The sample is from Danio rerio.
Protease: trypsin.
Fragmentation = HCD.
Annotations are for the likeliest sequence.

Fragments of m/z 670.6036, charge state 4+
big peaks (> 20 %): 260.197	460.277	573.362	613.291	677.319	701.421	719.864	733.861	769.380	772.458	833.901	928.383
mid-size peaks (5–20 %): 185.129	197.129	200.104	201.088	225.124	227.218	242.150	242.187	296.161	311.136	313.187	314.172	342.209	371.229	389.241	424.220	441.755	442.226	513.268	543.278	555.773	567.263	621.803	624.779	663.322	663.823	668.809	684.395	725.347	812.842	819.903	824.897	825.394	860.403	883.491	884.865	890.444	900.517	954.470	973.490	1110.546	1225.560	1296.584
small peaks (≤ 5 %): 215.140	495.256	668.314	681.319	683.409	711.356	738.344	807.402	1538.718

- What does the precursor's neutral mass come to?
  The neutral mass is 2678.385 Da, from (m/z − 1.00728) × 4.

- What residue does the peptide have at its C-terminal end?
  K, lysine.

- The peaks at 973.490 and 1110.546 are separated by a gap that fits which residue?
  gap=137.056; residue=histidine (H); residue mass=137.059

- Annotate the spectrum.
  {"185.129": "int. IA", "200.104": "int. QA", "201.088": "int. AE", "242.150": "int. QI", "242.187": "b2", "260.197": "y2", "296.161": "int. IAE-H2O", "313.187": "int. QIA", "314.172": "int. IAE", "342.209": "y6-H2O++", "371.229": "b3", "389.241": "y3", "441.755": "y8-H2O++", "460.277": "y4", "543.278": "b5", "555.773": "b10++", "573.362": "y5", "613.291": "b11++", "668.314": "b12-H2O++", "668.809": "b12-NH3++", "677.319": "b12++", "683.409": "y6-H2O", "684.395": "y6-NH3", "701.421": "y6", "725.347": "b13-NH3++", "733.861": "b13++", "769.380": "b14++", "772.458": "y7", "807.402": "b22+++", "824.897": "b15-H2O++", "825.394": "b15-NH3++", "833.901": "b15++", "860.403": "b8", "883.491": "y8-NH3", "890.444": "b16++", "900.517": "y8", "954.470": "b17++", "973.490": "b9", "1110.546": "b10"}

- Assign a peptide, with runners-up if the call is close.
  KLEGDSTELHDQIAELQAQIAELK
Confidence in the match: 99%

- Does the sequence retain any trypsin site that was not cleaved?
  1, namely after K1.

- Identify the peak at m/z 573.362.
  Identity of m/z 573.362: y5 - the last 5 residues (IAELK), charge 1+.